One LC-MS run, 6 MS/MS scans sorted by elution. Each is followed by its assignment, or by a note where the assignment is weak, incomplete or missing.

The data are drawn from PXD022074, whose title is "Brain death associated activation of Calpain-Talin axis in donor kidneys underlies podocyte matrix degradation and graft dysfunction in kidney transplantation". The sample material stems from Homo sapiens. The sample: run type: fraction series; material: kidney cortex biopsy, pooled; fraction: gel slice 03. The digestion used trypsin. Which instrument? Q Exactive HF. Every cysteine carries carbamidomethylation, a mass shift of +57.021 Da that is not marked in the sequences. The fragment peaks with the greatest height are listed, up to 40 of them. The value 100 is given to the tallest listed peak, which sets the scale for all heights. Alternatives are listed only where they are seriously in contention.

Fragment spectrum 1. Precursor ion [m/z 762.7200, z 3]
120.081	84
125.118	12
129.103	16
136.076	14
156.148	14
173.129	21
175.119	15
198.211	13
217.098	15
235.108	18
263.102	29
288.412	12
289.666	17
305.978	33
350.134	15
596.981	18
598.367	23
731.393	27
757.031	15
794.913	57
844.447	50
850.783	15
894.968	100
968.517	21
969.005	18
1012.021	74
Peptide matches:
1. FDSFTVQYKDRDGQPQVVR as its M+1 isotope: strong
Chemical formula: C101H153N29O32; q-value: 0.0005; Measured neutral mass: 2285.138 Da (M+1 peak)
Fragment annotation:
- y(15)^2, 894.968
- imm. F, 120.081
- y(17)^2, 1012.021
- y(13)^2, 794.913
- y(14)^2, 844.447
- b(2), 263.102
- y(5), 598.367
- a(2), 235.108
- b(3), 350.134
- y(1), 175.119
- imm. Y, 136.076

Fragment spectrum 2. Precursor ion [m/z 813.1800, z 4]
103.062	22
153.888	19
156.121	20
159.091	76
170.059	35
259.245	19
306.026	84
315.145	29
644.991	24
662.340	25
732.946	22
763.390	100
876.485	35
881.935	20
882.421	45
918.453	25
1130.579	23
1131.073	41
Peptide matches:
1. VEEQDREIKASAHAITGPPTELITSEVTAR as its M+1 isotope: weak
Measured neutral mass: 3248.691 Da (M+1 peak)
Fragment annotation:
- y(7), 763.390
- b(21)^2+i, 1131.073
- y(8), 876.485
- b(17)^2, 918.453
- y(6), 662.340
- b(18)^3, 644.991
- b(21)^2, 1130.579

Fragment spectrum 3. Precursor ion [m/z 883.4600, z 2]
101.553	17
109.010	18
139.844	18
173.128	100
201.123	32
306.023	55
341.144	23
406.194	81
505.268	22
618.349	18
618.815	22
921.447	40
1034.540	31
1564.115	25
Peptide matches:
1. TVTETSLLSESLVSN[Deamidated]GK: moderate
Measured neutral mass: 1764.905 Da
Fragment annotation:
- a(2), 173.128
- y(4), 406.194
- y(9), 921.447
- b(2), 201.123
- y(10), 1034.540
- y(5), 505.268
- y(6), 618.349

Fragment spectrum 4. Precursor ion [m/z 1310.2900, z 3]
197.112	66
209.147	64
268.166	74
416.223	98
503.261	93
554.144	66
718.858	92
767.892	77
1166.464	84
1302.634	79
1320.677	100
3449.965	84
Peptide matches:
1. KSAVSPSTFNTSIPTNAVSVVSSVDSAQASDM[Oxidation]GGESPGSR as its M+1 isotope: weak
2. KSAVSPSTFNTSIPTN[Deamidated]AVSVVSSVDSAQASDM[Oxidation]GGESPGSR: very weak
The 1 Da shift has two readings: isotope or deamidation.
Measured neutral mass: 3927.848 Da (M+1 peak)
Fragment annotation, taking the likeliest candidate:
- b(13), 1320.677
- y(4), 416.223
- y(5), 503.261
- y(12), 1166.464

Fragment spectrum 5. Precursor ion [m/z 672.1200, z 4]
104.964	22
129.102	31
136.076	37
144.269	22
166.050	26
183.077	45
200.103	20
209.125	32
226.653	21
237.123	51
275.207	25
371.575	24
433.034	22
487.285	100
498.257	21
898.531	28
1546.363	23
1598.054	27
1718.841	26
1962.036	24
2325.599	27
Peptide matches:
1. AQTYLGIEKLLDPEDVAVQLPDKK as its M+2 isotope: weak
Measured neutral mass: 2684.451 Da (M+2 peak)
Fragment annotation:
- y(4), 487.285
- b(2)-NH3, 183.077
- imm. Y, 136.076
- y(1)-H2O, 129.102
- y(8), 898.531
- y(2), 275.207
- b(2), 200.103

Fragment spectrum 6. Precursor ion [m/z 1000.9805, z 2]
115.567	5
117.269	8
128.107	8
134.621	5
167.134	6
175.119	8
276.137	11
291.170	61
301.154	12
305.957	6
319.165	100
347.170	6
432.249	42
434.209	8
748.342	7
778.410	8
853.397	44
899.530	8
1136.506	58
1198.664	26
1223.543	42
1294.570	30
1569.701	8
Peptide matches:
1. [Acetyl]-LYIFQASPADAGQYVCR: very weak
Measured neutral mass: 1999.946 Da
Fragment annotation:
- b(2), 319.165
- a(2), 291.170
- y(10), 1136.506
- y(7), 853.397
- y(11), 1223.543
- b(3), 432.249
- y(12), 1294.570
- b(2)-H2O, 301.154
- b(6), 778.410
- y(14), 1569.701
- a(1), 128.107
- y(1), 175.119
- int(FQA), 347.170